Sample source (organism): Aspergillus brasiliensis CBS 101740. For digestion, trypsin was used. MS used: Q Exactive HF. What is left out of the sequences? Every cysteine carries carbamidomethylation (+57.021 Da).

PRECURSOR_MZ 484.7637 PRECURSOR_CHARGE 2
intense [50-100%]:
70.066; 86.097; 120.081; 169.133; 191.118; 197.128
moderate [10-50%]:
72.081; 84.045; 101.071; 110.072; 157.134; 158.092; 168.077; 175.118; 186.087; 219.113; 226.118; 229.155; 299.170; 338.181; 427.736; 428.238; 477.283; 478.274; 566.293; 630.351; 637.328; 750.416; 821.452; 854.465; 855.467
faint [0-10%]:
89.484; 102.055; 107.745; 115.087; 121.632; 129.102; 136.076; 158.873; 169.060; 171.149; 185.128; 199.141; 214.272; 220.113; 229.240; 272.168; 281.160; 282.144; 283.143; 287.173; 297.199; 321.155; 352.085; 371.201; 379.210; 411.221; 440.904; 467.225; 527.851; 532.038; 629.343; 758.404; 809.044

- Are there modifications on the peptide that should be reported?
  None to report.

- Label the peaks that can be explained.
  72.08 immonium V | 84.05 immonium E-H2O | 86.10 immonium L/I | 102.06 immonium E | 120.08 immonium F | 136.08 immonium Y | 157.13 internal AL-CO | 158.09 y1-NH3+ | 175.12 y1+ | 185.13 internal AL | 191.12 a2+ | 219.11 b2+ | 321.16 y2-NH3+ | 338.18 y2+ | 467.23 y3+ | 566.29 y4+ | 637.33 y5+ | 750.42 y6+ | 821.45 y7+

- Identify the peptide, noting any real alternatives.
  FALAVEYR, 0.99

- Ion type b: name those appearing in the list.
  b2.

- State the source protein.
  PNPLA domain-containing protein (ASPBRDRAFT_675270, A0A1L9UKX2), residues 426 to 433.